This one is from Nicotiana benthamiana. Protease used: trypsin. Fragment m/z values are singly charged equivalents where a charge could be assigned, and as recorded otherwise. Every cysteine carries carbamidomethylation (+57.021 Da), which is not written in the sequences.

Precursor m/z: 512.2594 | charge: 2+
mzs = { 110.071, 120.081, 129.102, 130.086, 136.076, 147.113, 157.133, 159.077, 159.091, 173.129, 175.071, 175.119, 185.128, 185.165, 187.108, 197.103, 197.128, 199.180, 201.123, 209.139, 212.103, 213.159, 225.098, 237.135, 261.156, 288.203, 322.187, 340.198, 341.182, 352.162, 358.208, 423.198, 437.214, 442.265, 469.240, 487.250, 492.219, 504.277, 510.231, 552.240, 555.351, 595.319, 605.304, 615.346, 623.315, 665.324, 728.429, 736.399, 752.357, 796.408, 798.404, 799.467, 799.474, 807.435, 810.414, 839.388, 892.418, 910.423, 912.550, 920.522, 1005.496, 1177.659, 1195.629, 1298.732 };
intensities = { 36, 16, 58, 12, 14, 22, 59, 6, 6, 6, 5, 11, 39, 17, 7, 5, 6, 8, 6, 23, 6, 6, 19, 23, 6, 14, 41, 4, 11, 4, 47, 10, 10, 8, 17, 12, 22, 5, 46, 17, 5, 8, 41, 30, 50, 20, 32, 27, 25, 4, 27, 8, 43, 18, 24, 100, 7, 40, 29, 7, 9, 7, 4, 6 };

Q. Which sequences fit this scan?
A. LASSLDN(deam)FR
Certainty: very high, 99%

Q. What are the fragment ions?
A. 175.119 (y1 +R), 322.187 (y2 +F), 437.214 (y3 +N(deam)), 552.240 (y4 +D), 665.324 (y5 +L), 752.357 (y6 +S), 839.388 (y7 +S), 910.423 (y8 +A), 185.128 (b2 +LA), 892.418 (y8-H2O), 341.182 (b4-H2O), 157.133 (a2), 120.081 (Imm-F)

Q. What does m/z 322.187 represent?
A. Identity of m/z 322.187: y2 - the last 2 residues (FR), charge 1+.

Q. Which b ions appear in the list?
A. b2.

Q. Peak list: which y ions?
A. y1, y2, y3, y4, y5, y6, y7 and y8.